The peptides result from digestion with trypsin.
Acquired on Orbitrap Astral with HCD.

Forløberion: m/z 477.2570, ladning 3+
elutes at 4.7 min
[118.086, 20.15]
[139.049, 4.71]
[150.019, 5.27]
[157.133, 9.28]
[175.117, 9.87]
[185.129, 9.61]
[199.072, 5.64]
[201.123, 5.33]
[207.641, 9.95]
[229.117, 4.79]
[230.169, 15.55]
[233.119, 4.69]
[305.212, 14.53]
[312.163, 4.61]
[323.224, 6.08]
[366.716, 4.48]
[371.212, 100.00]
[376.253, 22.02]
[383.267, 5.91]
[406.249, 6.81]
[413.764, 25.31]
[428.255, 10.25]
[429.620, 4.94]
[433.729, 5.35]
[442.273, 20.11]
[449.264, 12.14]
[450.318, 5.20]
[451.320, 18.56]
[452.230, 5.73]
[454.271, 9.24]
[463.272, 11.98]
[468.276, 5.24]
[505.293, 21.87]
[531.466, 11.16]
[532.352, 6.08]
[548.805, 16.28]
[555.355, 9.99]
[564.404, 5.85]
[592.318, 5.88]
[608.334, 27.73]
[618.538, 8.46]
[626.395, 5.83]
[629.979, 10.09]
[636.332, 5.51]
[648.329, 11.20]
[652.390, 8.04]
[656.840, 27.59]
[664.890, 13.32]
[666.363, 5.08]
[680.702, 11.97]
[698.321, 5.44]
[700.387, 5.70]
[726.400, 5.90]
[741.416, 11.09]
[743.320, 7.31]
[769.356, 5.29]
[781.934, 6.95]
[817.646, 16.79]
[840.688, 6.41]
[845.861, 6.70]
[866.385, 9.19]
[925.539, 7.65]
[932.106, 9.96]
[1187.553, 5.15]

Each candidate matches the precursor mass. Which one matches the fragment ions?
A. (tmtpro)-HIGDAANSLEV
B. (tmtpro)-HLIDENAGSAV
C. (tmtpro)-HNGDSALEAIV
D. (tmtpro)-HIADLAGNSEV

Selected: D, (tmtpro)-HIADLAGNSEV. Ion matches (b and y): 5 for A, 4 for B, 3 for C and 11 for D.

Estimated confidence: 99%
Identified fragments: y(1) = 118.086, b(1) = 442.273, b(2) = 555.355, b(3) = 626.395, b(4) = 741.416, b(4)(2+) = 371.212, b(6) = 925.539, b(6)(2+) = 463.272, b(8)(2+) = 548.805, b(9)(2+) = 592.318, b(10)(2+) = 656.840, y(2)-H2O = 229.117, b(6)-H2O(2+) = 454.271, b(10)-NH3(2+) = 648.329, intact tag = 305.212